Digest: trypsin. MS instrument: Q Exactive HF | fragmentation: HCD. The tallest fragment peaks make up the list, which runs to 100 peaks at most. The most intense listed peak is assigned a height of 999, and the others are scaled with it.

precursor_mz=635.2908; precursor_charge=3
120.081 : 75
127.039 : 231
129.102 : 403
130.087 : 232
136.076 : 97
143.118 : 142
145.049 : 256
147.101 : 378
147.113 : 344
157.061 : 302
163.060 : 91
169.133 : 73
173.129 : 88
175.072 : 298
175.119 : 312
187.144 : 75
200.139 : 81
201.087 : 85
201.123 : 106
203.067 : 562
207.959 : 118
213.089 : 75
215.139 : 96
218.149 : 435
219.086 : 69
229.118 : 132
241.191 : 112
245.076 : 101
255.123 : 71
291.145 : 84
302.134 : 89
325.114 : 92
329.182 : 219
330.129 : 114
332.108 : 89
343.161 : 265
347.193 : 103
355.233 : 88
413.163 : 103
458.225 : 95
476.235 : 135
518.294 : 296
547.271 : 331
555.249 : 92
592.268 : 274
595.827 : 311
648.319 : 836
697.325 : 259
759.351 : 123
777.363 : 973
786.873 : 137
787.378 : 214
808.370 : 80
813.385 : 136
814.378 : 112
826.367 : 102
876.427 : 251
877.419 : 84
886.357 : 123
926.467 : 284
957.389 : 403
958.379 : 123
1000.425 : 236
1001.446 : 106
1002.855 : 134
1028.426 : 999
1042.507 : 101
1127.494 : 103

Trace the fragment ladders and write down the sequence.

The uncharged mass of the precursor at m/z 635.2908 (3+) is 1902.851 Da.

y series, read from the C-terminus, starting from water plus a proton (19.018):
y1 147.113: +128.095 = K
y2 218.149: +71.036 = A
y3 347.193: +129.044 = E
y4 476.235: +129.042 = E
y5 547.271: +71.036 = A
y6 648.319: +101.048 = T
y7 777.363: +129.044 = E
y8 876.427: +99.064 = V
Last y ion to whole peptide (MH+): 1027.43 = a gap (residues unknown)

The b ions, taken from the N-terminus, build up from a proton (1.007):
b2 203.067: +202.060 = perhaps A + M, or D + S (order unknown)
b3 332.108: +129.041 = E
b? 886.357: +554.249 = a gap (residues unknown)
b? 957.389: +71.032 = A
b? 1028.426: +71.037 = A
b? 1127.494: +99.068 = V

Reading, N- to C-terminus: [202.060]E[554.249]AAVETAEEAK (unresolved stretches are given as masses).

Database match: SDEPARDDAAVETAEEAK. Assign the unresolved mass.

The gap of 202.060 is SD, calculated 202.059.
The gap of 554.249 is PARDD, calculated 554.245.
Whole peptide: calculated 1902.844 Da, measured 1902.851.

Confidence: 0.99
Peak annotations: [(129.10, "y1-H2O"), (130.09, "y1-NH3"), (147.11, "y1"), (175.07, "a2"), (200.14, "y2-H2O"), (201.09, "internal AE"), (201.12, "y2-NH3"), (203.07, "b2"), (218.15, "y2"), (229.12, "internal VE"), (245.08, "internal DE"), (302.13, "internal ETA"), (329.18, "y3-H2O"), (330.13, "internal AEE"), (332.11, "b3"), (347.19, "y3"), (413.16, "internal DEPA"), (458.23, "y4-H2O"), (476.24, "y4"), (547.27, "y5"), (555.25, "b11-H2O++"), (648.32, "y6"), (759.35, "y7-H2O"), (777.36, "y7"), (786.87, "y15++"), (787.38, "y15++ isotope"), (876.43, "y8"), (886.36, "b8"), (957.39, "b9"), (1000.43, "a10"), (1028.43, "b10"), (1127.49, "b11")]